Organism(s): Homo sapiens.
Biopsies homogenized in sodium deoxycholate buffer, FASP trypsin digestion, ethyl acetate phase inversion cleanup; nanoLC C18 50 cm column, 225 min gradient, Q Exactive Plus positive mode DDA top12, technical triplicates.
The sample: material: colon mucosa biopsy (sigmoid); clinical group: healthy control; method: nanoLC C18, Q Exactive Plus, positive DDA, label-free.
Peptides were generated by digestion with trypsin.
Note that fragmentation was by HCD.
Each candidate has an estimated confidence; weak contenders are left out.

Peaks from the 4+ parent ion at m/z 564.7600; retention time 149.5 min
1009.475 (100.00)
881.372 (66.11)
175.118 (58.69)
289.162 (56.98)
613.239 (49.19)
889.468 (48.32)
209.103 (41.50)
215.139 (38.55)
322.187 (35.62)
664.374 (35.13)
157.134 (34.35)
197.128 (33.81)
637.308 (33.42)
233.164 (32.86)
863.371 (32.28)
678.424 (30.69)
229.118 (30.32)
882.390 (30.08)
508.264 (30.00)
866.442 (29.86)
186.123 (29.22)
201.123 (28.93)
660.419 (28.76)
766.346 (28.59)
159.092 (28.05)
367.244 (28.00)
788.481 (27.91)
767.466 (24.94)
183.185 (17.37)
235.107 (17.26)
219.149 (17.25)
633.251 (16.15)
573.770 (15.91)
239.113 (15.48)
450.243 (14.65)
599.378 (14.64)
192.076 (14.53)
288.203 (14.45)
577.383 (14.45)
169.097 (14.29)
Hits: {"QQMQDFFLAHKDEEWFR via the M+1 peak": "55%", "QQMQ[Deamidated]DFFLAHKDEEWFR": "25%"}
A deamidated peptide is hard to tell from a heavier isotope of the unmodified one.
Observed mass: 2255.011 Da (M+1 peak)
Peak labels (top candidate):
- y7, 1009.475
- y6, 881.372
- y1, 175.118
- b5-H2O, 613.239
- y2, 322.187
- y4, 637.308
- y6-H2O, 863.371
- y3, 508.264
- y5, 766.346
- immonium W, 159.092
- y8++, 573.770
- b2-H2O, 239.113